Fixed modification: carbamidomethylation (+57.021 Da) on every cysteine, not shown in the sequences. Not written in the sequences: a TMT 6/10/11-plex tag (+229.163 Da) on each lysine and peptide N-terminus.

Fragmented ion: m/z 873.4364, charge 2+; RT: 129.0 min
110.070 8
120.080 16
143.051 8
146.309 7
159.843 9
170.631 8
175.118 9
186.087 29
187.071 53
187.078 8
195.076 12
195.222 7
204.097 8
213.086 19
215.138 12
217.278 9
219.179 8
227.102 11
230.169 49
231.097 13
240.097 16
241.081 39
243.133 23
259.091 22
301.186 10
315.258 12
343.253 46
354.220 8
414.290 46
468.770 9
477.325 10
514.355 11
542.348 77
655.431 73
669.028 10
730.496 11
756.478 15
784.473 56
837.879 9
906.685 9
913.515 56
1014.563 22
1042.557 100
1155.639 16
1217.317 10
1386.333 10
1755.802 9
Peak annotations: 204.097 is y2 +QG, 343.253 is b1 +I, 414.290 is b2 +A, 542.348 is b3 +Q, 655.431 is b4 +L, 784.473 is b5 +E, 913.515 is b6 +E, 1042.557 is b7 +E, 1155.639 is b8 +L, 186.087 is y2-H2O, 187.071 is y2-NH3, 315.258 is a1, 514.355 is a3, 756.478 is a5, 1014.563 is a7, 215.138 is internal-LE-CO, 231.097 is internal-EE-CO, 241.081 is internal-EE-H2O, 243.133 is internal-LE, 259.091 is internal-EE, 230.169 is cleaved tag
ID: IAQLEEELEEEQG, 99%
Elemental formula: C71[13C]4H121N16[15N]O30
Intensity explained: 75%
Bond coverage: 9 of 12
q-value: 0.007
Neutral mass: 1744.858 Da
Cleavage: one end was not made by the enzyme
Stretches of unproven order: Q12-G13

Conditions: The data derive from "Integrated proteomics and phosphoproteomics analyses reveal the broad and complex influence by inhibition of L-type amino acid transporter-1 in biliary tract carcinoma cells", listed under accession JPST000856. Origin (species): Homo sapiens. Sample details: strain: HuCCT1; material: biliary tract cancer cells; extract: whole proteome. For digestion, trypsin was used. Instrument for these spectra: Q Exactive.